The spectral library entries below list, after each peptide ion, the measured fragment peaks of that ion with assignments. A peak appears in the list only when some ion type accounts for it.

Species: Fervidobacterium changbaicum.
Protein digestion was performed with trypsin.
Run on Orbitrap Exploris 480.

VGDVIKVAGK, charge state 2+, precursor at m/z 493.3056
129.102 63 a2
157.097 47 b2
272.125 100 b3
374.239 34 y4
415.258 44 y8^2
443.772 50 y9^2
502.339 56 y5
615.414 74 y6
829.518 32 y8
886.538 85 y9
ID confidence: very high, 99%

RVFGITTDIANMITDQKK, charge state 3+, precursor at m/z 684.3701
120.081 21 b2-NH3^2
129.102 24 y1-H2O
130.087 5 y1-NH3
147.113 11 y1
186.086 6 int(AN)
217.081 8 int(TD)
244.095 5 int(DQ)
275.207 6 y2
318.130 10 int(TTD)
337.704 6 b6^2
379.221 6 b7-H2O^2
386.244 6 y3-NH3
403.263 8 y3
436.734 5 b8-H2O^2
445.736 7 b8^2
446.239 7 b8^2+i
502.284 7 b9^2
524.776 6 y9^2
537.802 5 b10^2
573.351 32 b5
619.340 27 y5
674.398 11 b6
732.425 29 y6
863.469 18 y7
890.471 100 b8
960.469 7 y8-NH3
977.509 31 y8
1003.550 13 b9
1048.547 19 y9
1188.641 17 b11
ID confidence: very high, 99%

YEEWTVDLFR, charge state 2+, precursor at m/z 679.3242
120.081 100 immonium F
136.076 83 immonium Y
159.092 13 immonium W
175.119 23 y1
265.119 56 a2
293.115 33 b2
435.271 22 y3
550.301 15 y4
649.369 17 y5
750.410 41 y6
936.484 36 y7
1065.533 39 y8
ID confidence: very high, 99%